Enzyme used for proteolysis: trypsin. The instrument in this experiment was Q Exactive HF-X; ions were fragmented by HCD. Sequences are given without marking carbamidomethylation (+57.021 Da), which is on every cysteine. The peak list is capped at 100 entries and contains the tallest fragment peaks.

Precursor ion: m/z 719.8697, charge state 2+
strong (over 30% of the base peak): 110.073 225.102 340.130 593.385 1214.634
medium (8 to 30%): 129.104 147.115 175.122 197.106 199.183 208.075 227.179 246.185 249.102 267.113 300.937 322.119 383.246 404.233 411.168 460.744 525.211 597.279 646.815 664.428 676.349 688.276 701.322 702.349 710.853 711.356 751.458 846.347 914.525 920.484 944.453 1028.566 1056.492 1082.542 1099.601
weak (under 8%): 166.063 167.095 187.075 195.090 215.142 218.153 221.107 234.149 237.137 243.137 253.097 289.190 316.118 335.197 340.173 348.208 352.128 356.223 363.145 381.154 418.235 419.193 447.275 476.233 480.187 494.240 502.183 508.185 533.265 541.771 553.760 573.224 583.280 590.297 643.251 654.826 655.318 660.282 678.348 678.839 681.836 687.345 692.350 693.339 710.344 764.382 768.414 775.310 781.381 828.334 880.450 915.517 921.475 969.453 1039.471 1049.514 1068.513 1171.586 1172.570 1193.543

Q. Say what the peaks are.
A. 147.12 = y1 | 246.19 = y2 | 383.25 = y3 | 593.39 = y5 | 664.43 = y6 | 751.46 = y7 | 914.53 = y8 | 1028.57 = y9 | 1099.60 = y10 | 1214.63 = y11 | 676.35 = y12++ | 225.10 = b2 | 340.13 = b3 | 411.17 = b4 | 525.21 = b5 | 688.28 = b6 | 775.31 = b7 | 846.35 = b8 | 1056.49 = b10 | 1193.54 = b11 | 597.28 = b11++ | 646.82 = b12++ | 129.10 = y1-H2O | 322.12 = b3-H2O | 508.19 = b5-NH3 | 828.33 = b8-H2O | 1039.47 = b10-NH3 | 197.11 = a2 | 660.28 = a6 | 711.36 = precursor-NH3++ | 187.08 = int. DA | 237.14 = int. HV | 253.10 = int. HD | 348.21 = int. PLH | 447.28 = int. PLHV | 110.07 = H immonium

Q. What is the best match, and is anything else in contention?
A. SHDANYSAPLHVK
How sure: 0.99

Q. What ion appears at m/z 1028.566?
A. It is y9 at m/z 1028.566: the last 9 residues (NYSAPLHVK), charge 1+.

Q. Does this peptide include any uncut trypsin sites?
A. None were missed.